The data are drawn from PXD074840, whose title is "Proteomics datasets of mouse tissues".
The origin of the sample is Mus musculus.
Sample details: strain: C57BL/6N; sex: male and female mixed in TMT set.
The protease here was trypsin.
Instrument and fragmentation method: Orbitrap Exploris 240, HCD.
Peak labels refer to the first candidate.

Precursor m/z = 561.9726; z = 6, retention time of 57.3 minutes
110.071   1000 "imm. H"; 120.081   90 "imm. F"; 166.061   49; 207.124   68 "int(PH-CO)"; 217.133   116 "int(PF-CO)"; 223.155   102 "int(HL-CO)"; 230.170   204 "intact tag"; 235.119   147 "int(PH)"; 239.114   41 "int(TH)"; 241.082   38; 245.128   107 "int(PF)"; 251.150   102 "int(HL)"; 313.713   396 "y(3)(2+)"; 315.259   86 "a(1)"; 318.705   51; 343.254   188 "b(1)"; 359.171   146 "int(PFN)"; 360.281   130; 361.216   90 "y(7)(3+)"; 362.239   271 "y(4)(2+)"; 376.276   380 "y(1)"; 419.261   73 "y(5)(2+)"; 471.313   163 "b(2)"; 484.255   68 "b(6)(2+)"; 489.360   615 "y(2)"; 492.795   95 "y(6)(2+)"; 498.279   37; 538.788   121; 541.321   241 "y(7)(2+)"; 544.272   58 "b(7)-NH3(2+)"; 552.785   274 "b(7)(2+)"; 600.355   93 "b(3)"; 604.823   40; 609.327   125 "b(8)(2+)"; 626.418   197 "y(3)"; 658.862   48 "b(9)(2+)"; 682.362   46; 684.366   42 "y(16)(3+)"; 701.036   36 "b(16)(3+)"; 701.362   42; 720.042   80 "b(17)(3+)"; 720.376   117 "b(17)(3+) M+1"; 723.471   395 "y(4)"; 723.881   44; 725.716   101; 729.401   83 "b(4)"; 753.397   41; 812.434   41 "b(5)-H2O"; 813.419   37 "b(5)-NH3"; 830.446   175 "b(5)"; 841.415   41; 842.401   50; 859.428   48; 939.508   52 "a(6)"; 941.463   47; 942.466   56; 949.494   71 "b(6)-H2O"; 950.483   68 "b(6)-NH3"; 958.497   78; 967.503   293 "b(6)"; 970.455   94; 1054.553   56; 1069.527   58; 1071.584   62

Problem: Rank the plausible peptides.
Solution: (+229.16)-IQEETHHLVEAIREEGGQPFNPHLK(+229.16)
ID confidence: very high, 99%

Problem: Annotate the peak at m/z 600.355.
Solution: The identity of the m/z 600.355 peak is b(3): the first 3 residues (IQE), charge 1+.